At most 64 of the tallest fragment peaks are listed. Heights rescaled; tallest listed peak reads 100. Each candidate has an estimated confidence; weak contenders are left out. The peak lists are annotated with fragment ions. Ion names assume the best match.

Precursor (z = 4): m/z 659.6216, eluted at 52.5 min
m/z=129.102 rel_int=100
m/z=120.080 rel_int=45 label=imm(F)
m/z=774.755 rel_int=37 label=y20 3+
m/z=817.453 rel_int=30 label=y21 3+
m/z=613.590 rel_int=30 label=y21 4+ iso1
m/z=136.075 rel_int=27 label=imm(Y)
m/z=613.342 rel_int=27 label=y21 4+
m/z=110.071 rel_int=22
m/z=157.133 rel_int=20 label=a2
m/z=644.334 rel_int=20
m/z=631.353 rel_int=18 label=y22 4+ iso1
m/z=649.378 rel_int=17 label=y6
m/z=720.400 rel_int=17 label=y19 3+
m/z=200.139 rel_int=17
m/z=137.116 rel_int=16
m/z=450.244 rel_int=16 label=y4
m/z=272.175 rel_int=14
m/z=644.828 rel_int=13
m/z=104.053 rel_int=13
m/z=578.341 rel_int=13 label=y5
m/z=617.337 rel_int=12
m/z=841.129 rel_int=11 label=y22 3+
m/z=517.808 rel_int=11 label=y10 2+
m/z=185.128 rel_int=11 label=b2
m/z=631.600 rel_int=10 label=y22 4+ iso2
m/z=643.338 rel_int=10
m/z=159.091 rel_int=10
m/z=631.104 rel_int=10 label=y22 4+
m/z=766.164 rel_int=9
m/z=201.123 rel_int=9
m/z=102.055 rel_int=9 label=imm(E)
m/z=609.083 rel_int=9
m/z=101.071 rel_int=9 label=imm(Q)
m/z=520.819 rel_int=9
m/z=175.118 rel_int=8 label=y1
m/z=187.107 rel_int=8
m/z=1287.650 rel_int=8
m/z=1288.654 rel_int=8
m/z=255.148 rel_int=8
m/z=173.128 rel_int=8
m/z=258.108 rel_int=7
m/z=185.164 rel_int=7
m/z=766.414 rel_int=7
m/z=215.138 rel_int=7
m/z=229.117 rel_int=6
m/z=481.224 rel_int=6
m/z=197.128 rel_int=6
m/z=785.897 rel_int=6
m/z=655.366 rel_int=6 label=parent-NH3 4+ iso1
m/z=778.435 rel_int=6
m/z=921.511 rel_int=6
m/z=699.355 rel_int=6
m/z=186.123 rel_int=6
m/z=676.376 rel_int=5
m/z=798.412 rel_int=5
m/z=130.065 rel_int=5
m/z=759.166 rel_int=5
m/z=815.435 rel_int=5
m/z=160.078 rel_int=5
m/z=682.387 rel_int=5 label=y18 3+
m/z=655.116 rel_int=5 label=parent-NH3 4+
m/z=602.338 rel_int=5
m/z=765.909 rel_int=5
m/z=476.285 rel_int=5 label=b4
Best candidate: LAKYNQLLRIEEELGSKAKFAGR via the M+1 peak (0.85); or anything else (0.15)
Elemental formula: C118H196N34O34
Calculated monoisotopic mass: 2633.4653 Da
Intensity explained: 47%
Measured neutral mass: 2634.457 Da (M+1 peak)

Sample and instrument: Species: Homo sapiens. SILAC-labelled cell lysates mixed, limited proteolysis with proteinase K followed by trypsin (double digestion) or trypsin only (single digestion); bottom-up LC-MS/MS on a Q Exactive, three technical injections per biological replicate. The sample: material: cell lysate; method: SILAC, Q Exactive; silac pair: MCF-10A vs MCF-7. Digest: trypsin. The technique used to fragment the peptides was HCD.